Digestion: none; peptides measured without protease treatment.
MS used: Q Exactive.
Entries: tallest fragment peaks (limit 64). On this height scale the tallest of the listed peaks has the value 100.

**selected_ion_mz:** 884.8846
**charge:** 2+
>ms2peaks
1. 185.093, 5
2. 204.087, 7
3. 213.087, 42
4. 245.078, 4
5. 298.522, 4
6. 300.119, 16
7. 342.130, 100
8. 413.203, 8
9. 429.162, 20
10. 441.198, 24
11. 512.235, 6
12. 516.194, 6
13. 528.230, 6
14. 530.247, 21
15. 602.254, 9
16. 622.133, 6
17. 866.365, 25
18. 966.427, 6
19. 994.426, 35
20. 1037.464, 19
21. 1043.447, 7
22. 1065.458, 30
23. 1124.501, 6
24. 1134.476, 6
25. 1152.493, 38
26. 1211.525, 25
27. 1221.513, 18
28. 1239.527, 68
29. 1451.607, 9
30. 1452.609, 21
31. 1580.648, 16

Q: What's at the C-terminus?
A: Alanine, A.

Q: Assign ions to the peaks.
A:
530.247: y5
602.254: b5
866.365: b7 +TY
994.426: b8 +Q
1065.458: b9 +A
1152.493: b10 +S
1239.527: b11 +S
1451.607: b13 +PD
1580.648: b14 +E
512.235: y5-H2O
1134.476: b10-H2O
1221.513: b11-H2O
966.427: a8
1037.464: a9
1124.501: a10
1211.525: a11
185.093: internal-SP
213.087: internal-PD
245.078: internal-DE
300.119: internal-SPD
342.130: internal-PDE
429.162: internal-SPDE
441.198: internal-PDEV

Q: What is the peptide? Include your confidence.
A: SDENRTYQASSPDEVA - high

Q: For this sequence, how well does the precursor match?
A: Calculation gives m/z 884.8847, hence an error of -0.1 ppm.

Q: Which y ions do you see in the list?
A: y5.

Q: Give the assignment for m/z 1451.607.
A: The ion observed at m/z 1451.607 is b13. It represents the first 13 residues (SDENRTYQASSPD), charge 1+.